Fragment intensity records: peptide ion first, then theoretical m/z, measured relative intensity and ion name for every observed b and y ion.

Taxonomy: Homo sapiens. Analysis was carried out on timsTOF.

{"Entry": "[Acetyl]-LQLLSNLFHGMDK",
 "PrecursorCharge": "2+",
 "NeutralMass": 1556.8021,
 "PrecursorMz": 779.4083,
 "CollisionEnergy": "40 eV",
 "mass_to_charge": [262.140, 284.160, 397.245, 450.202, 510.329, 587.261, 597.361, 711.404, 734.329, 847.413, 961.456, 1048.488, 1161.572, 1165.636, 1274.656, 1296.677, 1411.704],
 "int": [6616, 4780, 9189, 3162, 2646, 3677, 7207, 5957, 4707, 7866, 6836, 4707, 9414, 10000, 3970, 1838, 5737],
 "assignment": ["y2", "b2", "b3", "y4", "b4", "y5", "b5", "b6", "y6", "y7", "y8", "y9", "y10", "b10", "y11", "b11", "b12"]}

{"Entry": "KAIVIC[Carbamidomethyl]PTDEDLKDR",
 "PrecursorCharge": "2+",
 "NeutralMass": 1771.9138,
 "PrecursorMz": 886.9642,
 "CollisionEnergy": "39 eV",
 "mass_to_charge": [313.223, 412.292, 525.376, 531.325, 685.407, 775.394, 1088.522, 1248.552, 1361.637],
 "int": [6636, 10000, 7383, 9722, 3926, 5420, 2430, 3271, 6636],
 "assignment": ["b3", "b4", "b5", "y4", "b6", "y6", "y9", "y10", "y11"]}

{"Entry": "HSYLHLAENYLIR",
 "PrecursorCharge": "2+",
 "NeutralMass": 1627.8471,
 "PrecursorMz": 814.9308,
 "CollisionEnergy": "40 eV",
 "mass_to_charge": [225.098, 388.162, 501.246, 638.305, 678.393, 751.389, 807.436, 878.473, 951.468, 991.557, 1128.616, 1241.700, 1404.763],
 "int": [8960, 4800, 7759, 7520, 5518, 4160, 9678, 10000, 4719, 5840, 5278, 2720, 9360],
 "assignment": ["b2", "b3", "b4", "b5", "y5", "b6", "y6", "y7", "b8", "y8", "y9", "y10", "y11"]}